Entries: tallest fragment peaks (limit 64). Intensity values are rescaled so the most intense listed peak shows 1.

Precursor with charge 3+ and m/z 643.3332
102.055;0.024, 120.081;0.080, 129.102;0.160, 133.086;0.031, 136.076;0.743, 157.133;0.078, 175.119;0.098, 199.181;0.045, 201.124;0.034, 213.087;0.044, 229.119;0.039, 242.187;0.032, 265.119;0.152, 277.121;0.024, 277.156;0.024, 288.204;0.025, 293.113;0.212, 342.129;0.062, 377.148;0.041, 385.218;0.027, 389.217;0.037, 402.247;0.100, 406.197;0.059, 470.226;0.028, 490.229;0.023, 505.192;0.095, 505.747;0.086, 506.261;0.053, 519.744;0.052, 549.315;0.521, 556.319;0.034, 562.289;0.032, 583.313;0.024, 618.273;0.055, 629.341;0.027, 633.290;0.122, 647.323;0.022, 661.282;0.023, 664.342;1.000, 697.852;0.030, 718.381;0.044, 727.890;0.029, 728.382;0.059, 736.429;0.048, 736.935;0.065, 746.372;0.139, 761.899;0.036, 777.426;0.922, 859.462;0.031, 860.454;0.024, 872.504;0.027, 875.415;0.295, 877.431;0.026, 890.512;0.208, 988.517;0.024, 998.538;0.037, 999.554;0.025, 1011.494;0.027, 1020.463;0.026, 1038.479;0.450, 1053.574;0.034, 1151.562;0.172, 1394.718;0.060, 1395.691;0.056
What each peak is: y1 +R = 175.119, y2 +I = 288.204, y3 +N = 402.247, y4 +F = 549.315, y5 +D = 664.342, y6 +L = 777.426, y6 2+ = 389.217, y7 +L = 890.512, y8 +Y = 1053.574, y11 2+ +PDE = 697.852, y12 2+ +K = 761.899, b2 +YE = 293.113, b3 +I = 406.197, b6 +KPD = 746.372, b7 +E = 875.415, b8 +Y = 1038.479, b8 2+ = 519.744, b9 +L = 1151.562, b14 2+ = 877.431, y3-NH3 = 385.218, y7-H2O = 872.504, b8-H2O = 1020.463, a2 = 265.119, a6 = 718.381, internal-LD-CO = 201.124, internal-PD = 213.087, internal-LD = 229.119, internal-IK = 242.187, internal-YL = 277.156, internal-PDE = 342.129, internal-DFN = 377.148, internal-KPDE = 470.226, internal-LDFN = 490.229, internal-PDEY = 505.192, internal-PDEYL = 618.273, imm. E = 102.055, imm. F = 120.081, imm. Y = 136.076
Assignment: YEIKPDEYLLDFNIR (99%)
Formula: C90H134N20O27
Calculated monoisotopic mass: 1926.9727 Da
Bonds covered: 12 of 14
From protein: Membrane protein insertase YidC (yidC, F0RH16)
Residues: 185-199
Protein's organism: Cellulophaga lytica

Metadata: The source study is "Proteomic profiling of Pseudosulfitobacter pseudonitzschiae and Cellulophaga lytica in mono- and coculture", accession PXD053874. Species listed for the study: Cellulophaga lytica and Pseudosulfitobacter pseudonitzschiae. Sample conditions: material: cells from agar colonies; medium: RMAR agar (1.2% agar). Proteolysis was carried out with trypsin. Spectra from Orbitrap Exploris 480, fragmentation method HCD.